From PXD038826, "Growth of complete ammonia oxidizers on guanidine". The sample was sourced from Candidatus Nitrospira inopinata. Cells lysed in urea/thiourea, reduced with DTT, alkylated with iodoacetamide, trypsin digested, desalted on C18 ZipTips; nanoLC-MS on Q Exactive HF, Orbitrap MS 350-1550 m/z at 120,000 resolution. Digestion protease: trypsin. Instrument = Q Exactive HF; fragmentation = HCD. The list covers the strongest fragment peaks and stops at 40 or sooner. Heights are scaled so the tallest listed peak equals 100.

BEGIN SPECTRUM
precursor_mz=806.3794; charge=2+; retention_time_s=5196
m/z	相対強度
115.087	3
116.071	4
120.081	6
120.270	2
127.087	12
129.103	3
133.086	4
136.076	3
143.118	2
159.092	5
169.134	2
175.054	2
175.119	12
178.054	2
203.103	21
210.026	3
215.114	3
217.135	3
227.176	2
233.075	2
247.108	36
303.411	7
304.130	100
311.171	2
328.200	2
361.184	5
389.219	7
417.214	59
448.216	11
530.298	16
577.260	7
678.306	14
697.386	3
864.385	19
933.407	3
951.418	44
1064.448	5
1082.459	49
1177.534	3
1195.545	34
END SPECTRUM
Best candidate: [Formyl]-FAGLLMSWTESGER
Probability: 90%
Modified residues: formylation on the N-terminus | Precursor error: +2.7 ppm | Matched intensity: 84% | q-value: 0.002 | Protein: Ammonia monooxygenase, subunit B (amoB, A0A0S4KWM9) | Residues: 388-401 | Residues whose order the peaks leave open: F1-A2, G12-E13
Ion assignments: 175.119 y1 +R | 361.184 y3 +GE | 448.216 y4 +S | 577.260 y5 +E | 678.306 y6 +T | 864.385 y7 +W | 951.418 y8 +S | 1082.459 y9 +M | 1195.545 y10 +L | 247.108 b2 +[Formyl]-FA | 304.130 b3 +G | 417.214 b4 +L | 530.298 b5 +L | 933.407 y8-H2O | 1064.448 y9-H2O | 1177.534 y10-H2O | 389.219 a4 | 227.176 int(LL) | 120.081 Imm-F | 159.092 Imm-W